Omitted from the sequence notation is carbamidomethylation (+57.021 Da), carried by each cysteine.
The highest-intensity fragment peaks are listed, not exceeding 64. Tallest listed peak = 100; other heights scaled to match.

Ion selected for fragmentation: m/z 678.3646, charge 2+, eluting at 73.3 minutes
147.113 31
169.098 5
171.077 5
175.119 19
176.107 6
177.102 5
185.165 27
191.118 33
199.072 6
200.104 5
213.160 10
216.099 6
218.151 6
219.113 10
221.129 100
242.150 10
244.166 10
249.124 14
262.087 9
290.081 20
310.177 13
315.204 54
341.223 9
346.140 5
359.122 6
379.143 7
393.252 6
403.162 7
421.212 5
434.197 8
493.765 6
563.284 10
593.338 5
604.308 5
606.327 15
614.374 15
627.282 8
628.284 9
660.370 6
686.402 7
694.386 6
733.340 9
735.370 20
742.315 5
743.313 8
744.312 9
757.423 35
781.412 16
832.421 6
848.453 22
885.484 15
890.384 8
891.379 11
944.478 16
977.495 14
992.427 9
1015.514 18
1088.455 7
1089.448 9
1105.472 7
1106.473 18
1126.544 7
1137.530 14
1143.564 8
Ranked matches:
  VLQAYSTAEFVK: confident
Elemental formula: C63H98N14O19; Precursor mass error: +1.0 ppm; Cleavages seen: 8 of 11; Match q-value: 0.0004; Precursor neutral mass: 1354.715 Da
Fragment ions:
mz,ion
147.113,y1
185.165,a2
213.160,b2
341.223,b3
393.252,y3
563.284,y10-18(2+)
593.338,y5
694.386,y6
781.412,y7
944.478,y8
1015.514,y9
1126.544,y10-17
1143.564,y10
Probably mixed in: AFCEIESGFPAK [z=2] - y2 218.151, b2 219.113, y3 315.204, b3 379.143, y6 606.327, y7 735.370, y8 848.453, y9 977.495, y10 1137.530

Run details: The sample analysed here came from Bombyx mori. Sample details: material: whole animal; time: pupa, day 3 post-pupation; stage: pupa. Digested with trypsin. Peptides were fragmented with HCD and the spectra were recorded on Orbitrap Exploris 480.